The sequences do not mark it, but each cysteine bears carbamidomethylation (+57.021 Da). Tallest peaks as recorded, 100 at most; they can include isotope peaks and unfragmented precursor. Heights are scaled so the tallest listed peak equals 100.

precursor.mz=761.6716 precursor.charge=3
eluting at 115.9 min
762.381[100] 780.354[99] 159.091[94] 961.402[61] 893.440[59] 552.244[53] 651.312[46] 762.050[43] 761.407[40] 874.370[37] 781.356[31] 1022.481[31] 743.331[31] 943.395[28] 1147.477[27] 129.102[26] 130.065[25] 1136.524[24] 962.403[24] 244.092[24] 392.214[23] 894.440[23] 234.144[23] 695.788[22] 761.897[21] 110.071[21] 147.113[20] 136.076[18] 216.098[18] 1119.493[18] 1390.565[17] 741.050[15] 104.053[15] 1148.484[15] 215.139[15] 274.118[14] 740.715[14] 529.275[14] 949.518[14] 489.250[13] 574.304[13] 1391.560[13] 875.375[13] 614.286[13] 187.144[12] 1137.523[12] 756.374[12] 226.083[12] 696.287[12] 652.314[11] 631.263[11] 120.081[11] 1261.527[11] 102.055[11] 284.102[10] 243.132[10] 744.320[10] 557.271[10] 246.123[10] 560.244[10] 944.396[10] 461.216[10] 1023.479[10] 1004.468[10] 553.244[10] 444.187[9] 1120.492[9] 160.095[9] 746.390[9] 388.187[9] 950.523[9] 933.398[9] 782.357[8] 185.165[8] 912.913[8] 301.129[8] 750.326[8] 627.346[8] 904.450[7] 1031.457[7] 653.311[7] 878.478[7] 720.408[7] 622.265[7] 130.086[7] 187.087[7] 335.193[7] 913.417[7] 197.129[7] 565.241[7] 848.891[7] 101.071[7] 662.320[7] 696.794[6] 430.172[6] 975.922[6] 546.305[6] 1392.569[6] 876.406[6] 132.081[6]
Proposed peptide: INRDDEMSWNEIEVCGTSK (99%)
Mods: only the fixed ones; Elemental formula: C93H147N27O36S2; Precursor mass error: -0.6 ppm; Intensity explained: 60%; Bonds covered: 14 of 18; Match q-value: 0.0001; Protein match: E3 ubiquitin-protein ligase TRIM36 (TRIM36, Q9NQ86); Protein positions: 455-473; Observed mass: 2281.993 Da
Fragment assignments: 102.055 is imm(E) | 104.053 is imm(M) | 129.102 is y1-H2O+ | 130.086 is y1-NH3+ | 147.113 is y1+ | 215.139 is internal EI-CO | 216.098 is internal NE-CO | 226.083 is internal NE-H2O | 234.144 is y2+ | 243.132 is internal EI | 244.092 is internal NE | 246.123 is internal SW-CO | 274.118 is internal SW | 301.129 is internal WN | 335.193 is y3+ | 392.214 is y4+ | 430.172 is internal WNE | 552.244 is y5+ | 553.244 is y5+ isotope | 565.241 is b9-H2O++ | 614.286 is b5+ | 622.265 is b10-H2O++ | 631.263 is b10++ | 651.312 is y6+ | 652.314 is y6+ isotope | 695.788 is b11++ | 696.287 is b11++ isotope | 696.794 is b11++ 2nd isotope | 743.331 is b6+ | 780.354 is y7+ | 781.356 is y7+ isotope | 782.357 is y7+ 2nd isotope | 874.370 is b7+ | 875.375 is b7+ isotope | 876.406 is y8-NH3+ | 893.440 is y8+ | 894.440 is y8+ isotope | 943.395 is b8-H2O+ | 944.396 is b8-H2O+ isotope | 961.402 is b8+ | 962.403 is b8+ isotope | 1004.468 is y9-H2O+ | 1022.481 is y9+ | 1023.479 is y9+ isotope | 1119.493 is y10-NH3+ | 1120.492 is y10-NH3+ isotope | 1136.524 is y10+ | 1137.523 is y10+ isotope | 1147.477 is b9+ | 1148.484 is b9+ isotope | 1261.527 is b10+ | 1390.565 is b11+ | 1391.560 is b11+ isotope | 1392.569 is b11+ 2nd isotope

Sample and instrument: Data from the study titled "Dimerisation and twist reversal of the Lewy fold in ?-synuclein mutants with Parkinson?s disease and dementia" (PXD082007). The analysed material came from Homo sapiens. The protease used was trypsin. The spectra were recorded with HCD fragmentation.